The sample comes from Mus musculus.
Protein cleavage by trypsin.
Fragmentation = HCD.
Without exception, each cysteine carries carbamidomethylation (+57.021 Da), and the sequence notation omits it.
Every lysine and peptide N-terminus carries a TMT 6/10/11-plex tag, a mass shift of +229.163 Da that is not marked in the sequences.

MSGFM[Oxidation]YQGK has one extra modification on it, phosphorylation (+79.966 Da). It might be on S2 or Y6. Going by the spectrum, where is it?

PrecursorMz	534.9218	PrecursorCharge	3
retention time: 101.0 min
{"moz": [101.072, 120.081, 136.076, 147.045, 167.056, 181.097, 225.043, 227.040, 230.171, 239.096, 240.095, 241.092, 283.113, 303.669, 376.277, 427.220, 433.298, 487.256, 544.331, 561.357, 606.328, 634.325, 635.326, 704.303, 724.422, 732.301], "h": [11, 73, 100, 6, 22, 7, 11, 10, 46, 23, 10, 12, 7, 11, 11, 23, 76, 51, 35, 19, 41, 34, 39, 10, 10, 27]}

Agreement with y(4) at 724.422 and b(4) at 732.301 is found for S2 but not for Y6. Site assignment: S2 (MS[Phospho]GFM[Oxidation]YQGK).

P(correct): 99%
Assignments: y(1) +K 376.277, y(2) +G 433.298, y(3) +Q 561.357, y(4) +Y 724.422, b(4) 732.301, y(3)-NH3 544.331, b(3)-H3PO4 487.256, b(4)-H3PO4 634.325, a(4) 704.303, Imm-Q 101.072, Imm-F 120.081, Imm-Y 136.076, intact tag 230.171